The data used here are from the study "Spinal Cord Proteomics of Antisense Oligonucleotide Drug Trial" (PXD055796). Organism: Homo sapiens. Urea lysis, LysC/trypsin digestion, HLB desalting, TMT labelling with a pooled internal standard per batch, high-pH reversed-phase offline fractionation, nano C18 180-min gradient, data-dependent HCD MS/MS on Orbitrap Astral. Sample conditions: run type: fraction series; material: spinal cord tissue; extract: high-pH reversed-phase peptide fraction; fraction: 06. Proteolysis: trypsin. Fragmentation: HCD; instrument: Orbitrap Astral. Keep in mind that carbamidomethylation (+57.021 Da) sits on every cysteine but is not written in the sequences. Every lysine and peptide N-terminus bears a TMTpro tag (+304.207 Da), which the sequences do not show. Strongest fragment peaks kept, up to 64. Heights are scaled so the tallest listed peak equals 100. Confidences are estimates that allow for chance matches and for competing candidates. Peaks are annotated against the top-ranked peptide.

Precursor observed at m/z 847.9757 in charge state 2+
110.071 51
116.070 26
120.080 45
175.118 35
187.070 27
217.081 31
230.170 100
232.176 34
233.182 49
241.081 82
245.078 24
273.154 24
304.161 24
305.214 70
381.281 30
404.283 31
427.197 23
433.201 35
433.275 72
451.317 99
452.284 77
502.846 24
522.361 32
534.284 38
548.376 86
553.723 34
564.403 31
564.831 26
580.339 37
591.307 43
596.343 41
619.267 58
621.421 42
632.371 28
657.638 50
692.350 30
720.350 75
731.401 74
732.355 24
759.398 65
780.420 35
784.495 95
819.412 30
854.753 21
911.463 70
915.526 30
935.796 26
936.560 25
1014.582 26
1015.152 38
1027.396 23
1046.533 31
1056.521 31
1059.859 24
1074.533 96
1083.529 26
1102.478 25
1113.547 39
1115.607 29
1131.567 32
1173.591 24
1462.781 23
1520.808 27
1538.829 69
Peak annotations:
mz,ion
120.080,immonium F
305.214,intact tag
433.275,b1
451.317,y1
522.361,y2
580.339,b2
621.421,y3
780.420,b4
784.495,y4
911.463,b5
915.526,y5
1046.533,a6
1056.521,b6-H2O
1074.533,b6
1115.607,y7
1173.591,b7
Candidate sequences:
1. QFAEMYVAK [0.99]
Modified residues: only the fixed ones
Elemental formula: C66[13C]14H125N13[15N]4O20S
Theoretical neutral mass: 1693.9359 Da
Precursor mass error: +0.6 ppm
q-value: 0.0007
Source protein: Elongation factor 2 (EEF2, P13639)
Species: Homo sapiens
Observed mass: 1693.937 Da
Residues the ladder does not order: A3-E4